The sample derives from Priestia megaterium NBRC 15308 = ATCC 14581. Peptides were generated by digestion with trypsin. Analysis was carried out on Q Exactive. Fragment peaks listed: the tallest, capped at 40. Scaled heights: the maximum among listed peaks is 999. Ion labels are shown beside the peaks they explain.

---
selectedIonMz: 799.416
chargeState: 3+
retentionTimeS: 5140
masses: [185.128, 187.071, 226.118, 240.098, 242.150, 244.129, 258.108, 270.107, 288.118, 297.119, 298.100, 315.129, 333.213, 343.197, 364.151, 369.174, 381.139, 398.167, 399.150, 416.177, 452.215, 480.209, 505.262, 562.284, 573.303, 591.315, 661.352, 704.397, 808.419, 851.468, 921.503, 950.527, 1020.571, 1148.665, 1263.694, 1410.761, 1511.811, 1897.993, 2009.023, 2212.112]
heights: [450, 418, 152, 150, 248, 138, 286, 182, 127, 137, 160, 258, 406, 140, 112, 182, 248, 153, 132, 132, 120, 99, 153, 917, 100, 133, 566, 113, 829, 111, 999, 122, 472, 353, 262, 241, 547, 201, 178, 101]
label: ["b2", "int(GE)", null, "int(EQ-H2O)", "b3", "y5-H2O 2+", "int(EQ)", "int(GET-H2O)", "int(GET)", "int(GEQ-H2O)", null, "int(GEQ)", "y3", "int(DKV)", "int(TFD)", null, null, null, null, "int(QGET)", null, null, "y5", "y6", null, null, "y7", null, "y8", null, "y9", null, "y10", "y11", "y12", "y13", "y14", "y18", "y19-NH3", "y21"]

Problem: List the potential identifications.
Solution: {"LAGEQGETVTFDKVLFVGGDSVK": "confident, 99%"}